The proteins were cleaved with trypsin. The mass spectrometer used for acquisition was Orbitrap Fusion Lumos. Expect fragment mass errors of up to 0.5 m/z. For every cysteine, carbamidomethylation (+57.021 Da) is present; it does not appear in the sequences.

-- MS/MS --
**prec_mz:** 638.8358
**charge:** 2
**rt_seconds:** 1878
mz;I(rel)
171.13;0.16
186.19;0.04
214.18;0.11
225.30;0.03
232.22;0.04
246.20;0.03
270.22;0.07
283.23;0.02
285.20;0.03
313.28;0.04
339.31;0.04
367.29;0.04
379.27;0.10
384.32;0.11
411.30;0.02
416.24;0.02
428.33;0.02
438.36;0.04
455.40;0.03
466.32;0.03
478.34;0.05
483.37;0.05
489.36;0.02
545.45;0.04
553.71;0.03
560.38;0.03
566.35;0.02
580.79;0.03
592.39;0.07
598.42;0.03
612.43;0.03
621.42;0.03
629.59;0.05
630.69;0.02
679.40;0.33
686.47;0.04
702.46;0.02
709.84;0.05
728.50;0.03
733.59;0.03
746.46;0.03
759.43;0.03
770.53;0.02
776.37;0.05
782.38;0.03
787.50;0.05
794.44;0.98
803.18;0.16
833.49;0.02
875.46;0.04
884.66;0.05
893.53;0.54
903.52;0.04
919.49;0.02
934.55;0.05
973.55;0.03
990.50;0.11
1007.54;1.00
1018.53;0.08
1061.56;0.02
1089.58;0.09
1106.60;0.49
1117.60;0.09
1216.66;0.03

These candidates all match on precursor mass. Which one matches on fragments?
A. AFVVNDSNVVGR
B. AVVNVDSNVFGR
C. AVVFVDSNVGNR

Answer: B
Series b and y, matched ions: 3 for A, 15 for B and 5 for C.

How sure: almost certain, 99%
Assigned peaks: 232.22 y2, 379.27 y3, 478.34 y4, 592.39 y5, 679.40 y6, 794.44 y7, 893.53 y8, 1007.54 y9, 1106.60 y10, 171.13 b2, 270.22 b3, 384.32 b4, 483.37 b5, 598.42 b6, 214.18 y2-H2O, 776.37 y7-H2O, 875.46 y8-H2O, 990.50 y9-NH3, 1089.58 y10-NH3, 367.29 b4-NH3, 466.32 b5-NH3, 782.38 b8-NH3, 455.40 a5